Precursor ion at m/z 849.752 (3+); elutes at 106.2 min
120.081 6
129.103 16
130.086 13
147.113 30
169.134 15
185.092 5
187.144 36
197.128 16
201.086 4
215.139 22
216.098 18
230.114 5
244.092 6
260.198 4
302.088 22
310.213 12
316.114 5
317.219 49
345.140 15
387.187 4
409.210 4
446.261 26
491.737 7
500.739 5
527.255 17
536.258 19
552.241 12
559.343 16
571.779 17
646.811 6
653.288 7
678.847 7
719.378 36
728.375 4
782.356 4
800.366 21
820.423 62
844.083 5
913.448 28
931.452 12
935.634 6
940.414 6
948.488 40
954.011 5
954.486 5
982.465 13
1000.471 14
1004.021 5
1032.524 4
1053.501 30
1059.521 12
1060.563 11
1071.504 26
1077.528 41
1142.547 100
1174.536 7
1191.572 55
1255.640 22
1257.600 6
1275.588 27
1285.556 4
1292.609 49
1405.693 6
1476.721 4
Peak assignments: imm(F) = 120.081, y1-H2O = 129.103, y1-NH3 = 130.086, y1 = 147.113, int. IT-CO = 187.144, int. IT-H2O = 197.128, b2 = 201.086, int. IT = 215.139, int. TN = 216.098, int. QT = 230.114, int. NE = 244.092, y2 = 260.198, b3 = 316.114, y3 = 317.219, int. TNE = 345.140, y4 = 446.261, b9-H2O++ = 491.737, b9++ = 500.739, b10-H2O++ = 527.255, b10++ = 536.258, b5 = 552.241, y5 = 559.343, b11++ = 571.779, y11++ = 646.811, b6 = 653.288, b13++ = 678.847, y6 = 719.378, b7-H2O = 782.356, b7 = 800.366, y7 = 820.423, prec-NH3+++ = 844.083, b8 = 913.448, y8-NH3 = 931.452, y8 = 948.488, b9-H2O = 982.465, b9 = 1000.471, b10-H2O = 1053.501, y9-H2O = 1059.521, b10 = 1071.504, y9 = 1077.528, b11 = 1142.547, y10-NH3 = 1174.536, y10 = 1191.572, b12 = 1255.640, y11-NH3 = 1275.588, y11 = 1292.609, y12 = 1405.693, y13 = 1476.721
Best candidate: AEDVHTFLSAAITNEQTC[Carbamidomethyl]LEGLK (prob. 99%)
Modified residues: carbamidomethylation on C18 | Chemical formula: C109H175N29O39S | Matched intensity: 90% | Backbone bonds with an ion: 20 of 22 | Order not fixed by the main ion series: A1-E2, V4-H5

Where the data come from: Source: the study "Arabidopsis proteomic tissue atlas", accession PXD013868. Taxon: Arabidopsis thaliana. Atlas of the proteome and phosphoproteome of 30 tissues of Arabidopsis thaliana Col-0, with protein complex profiling by size-exclusion chromatography in leaf, flower and root, and a seed protein chase experiment with cycloheximide or MG132 over 8 to 24 h. Each sample was deeply fractionated offline, so runs are fractions of samples. Tissues homogenized, trypsin digested; full proteome fractionated by hydrophilic strong anion exchange (24 fractions), phosphopeptides IMAC-enriched and basic RP fractionated; native SEC (Superose 6, 80 fractions); DDA on Q Exactive HF. The sample: strain: Columbia-0; genotype: wild type. Peptides were produced with trypsin as the protease. Fragment spectra were generated by HCD and measured on Q Exactive HF.